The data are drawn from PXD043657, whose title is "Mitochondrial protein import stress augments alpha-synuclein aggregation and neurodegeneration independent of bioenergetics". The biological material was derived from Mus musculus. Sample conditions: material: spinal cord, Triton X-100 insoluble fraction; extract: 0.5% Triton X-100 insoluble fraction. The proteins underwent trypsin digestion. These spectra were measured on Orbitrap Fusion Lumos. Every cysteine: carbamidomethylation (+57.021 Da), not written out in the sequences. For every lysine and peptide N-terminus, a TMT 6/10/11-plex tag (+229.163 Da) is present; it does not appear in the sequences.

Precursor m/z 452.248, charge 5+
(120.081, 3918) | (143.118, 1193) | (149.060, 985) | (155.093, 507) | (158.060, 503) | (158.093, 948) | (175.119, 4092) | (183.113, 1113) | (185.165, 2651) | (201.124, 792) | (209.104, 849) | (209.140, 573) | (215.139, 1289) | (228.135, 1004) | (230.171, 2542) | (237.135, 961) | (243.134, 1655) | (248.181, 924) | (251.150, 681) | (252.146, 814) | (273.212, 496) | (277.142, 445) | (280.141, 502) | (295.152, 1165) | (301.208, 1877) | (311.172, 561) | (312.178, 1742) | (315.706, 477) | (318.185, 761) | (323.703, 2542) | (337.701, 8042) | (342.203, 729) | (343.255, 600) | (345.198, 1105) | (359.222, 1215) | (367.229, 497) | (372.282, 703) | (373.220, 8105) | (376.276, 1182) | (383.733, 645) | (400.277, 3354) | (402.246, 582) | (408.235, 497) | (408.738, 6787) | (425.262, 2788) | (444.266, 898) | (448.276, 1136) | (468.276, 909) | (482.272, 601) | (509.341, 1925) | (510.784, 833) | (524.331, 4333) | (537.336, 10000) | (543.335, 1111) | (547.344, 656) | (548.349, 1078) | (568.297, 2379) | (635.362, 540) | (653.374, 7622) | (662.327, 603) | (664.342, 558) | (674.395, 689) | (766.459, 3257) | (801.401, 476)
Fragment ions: 175.119: y1 +R, 312.178: y2 +H, 425.262: y3 +L, 524.331: y4 +V, 653.374: y5 +E, 766.459: y6 +I, 383.733: y6 2+, 301.208: b1 +A, 400.277: b2 +V, 537.336: b3 +H, 674.395: b4 +H, 337.701: b4 2+, 373.220: b5 2+ +A, 408.738: b6 2+ +A, 482.272: b7 2+ +F, 510.784: b8 2+ +G, 568.297: b9 2+ +D, 158.093: y1-NH3, 295.152: y2-NH3, 408.235: y3-NH3, 635.362: y5-H2O, 318.185: y5-H2O 2+, 273.212: a1, 372.282: a2, 509.341: a3, 209.104: internal HA, 209.140: internal VH-CO, 215.139: internal IE-CO, 228.135: internal GAV, 237.135: internal VH, 243.134: internal IE, 251.150: internal LH, 280.141: internal HAA, 342.203: internal VIE, 120.081: immonium F, 230.171: whole tag
Candidate peptides:
1. AVHHAAFGDEGAVIEVLHR (confidence 0.99)
Mods: only the fixed ones | Monoisotopic mass: 2256.1966 Da | Share of listed intensity explained: 77% | Bond coverage: 15 of 18 | From protein: E3 ubiquitin-protein ligase MIB1 (Mib1, Q80SY4) | Protein positions: 500-518 | Species: Mus musculus | Residues whose order the peaks leave open: E10-V13
Apparently also in the isolation window: DVVVQHVHFDGLGR (4+), giving 402.246: y4, 444.266: b2, 543.335: b3, 664.342: y6, 801.401: y7